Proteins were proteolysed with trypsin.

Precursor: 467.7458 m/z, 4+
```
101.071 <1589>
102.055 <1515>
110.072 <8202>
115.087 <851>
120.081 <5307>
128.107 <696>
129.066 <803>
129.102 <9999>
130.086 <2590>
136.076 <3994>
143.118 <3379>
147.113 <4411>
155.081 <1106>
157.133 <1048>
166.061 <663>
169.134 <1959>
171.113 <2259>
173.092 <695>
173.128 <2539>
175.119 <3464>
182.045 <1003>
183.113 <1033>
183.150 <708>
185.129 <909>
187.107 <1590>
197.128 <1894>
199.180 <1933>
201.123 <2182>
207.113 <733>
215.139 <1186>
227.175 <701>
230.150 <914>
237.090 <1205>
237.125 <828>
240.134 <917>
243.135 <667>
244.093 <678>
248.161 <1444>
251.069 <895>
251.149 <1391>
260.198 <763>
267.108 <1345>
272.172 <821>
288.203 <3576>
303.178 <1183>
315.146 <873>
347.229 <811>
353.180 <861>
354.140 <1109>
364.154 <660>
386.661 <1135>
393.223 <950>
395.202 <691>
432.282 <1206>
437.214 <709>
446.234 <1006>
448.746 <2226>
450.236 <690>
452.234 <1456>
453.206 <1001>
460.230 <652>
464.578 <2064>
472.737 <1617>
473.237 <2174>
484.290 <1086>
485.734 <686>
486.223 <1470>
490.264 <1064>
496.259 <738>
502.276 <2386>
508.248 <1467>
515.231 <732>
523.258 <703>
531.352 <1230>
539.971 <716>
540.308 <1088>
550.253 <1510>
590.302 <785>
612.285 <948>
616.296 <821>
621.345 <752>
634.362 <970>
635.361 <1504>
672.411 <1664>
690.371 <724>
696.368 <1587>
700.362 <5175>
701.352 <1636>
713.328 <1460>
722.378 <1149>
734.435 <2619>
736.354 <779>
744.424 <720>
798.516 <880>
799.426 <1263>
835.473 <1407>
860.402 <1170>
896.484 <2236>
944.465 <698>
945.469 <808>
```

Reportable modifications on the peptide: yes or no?
Yes. On the peptide: trioxidation on C2.

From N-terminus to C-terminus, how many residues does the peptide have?
16 amino acid residues.

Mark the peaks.
immonium E 102.06, immonium H 110.07, y1-H2O 129.10, y1-NH3 130.09, y1 147.11, y2-H2O 230.15, y2 248.16, b2 251.07, y3 347.23, internal SEH 354.14, b3 364.15, internal HEK 395.20, y8++ 448.75, internal VSEH 453.21, y12+++ 464.58, y4 484.29, y9-H2O++ 490.26, y13+++ 502.28, internal C(triox)LLH 515.23, y14+++ 539.97, y14+++ iso1 540.31, y15+++ 590.30, y12++ 696.37, y6 700.36, y7 799.43, y8 896.48

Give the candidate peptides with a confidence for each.
VC(triox)LLHEKTPVSEHVTK
Match probability: 90%

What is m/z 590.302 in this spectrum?
The peak at m/z 590.302 is assigned to y15+++, which represents the last 15 residues (CLLHEKTPVSEHVTK), charge 3+.

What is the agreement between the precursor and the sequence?
The deviation from the calculated m/z of 467.7450 is +1.7 ppm.

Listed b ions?
b2 and b3.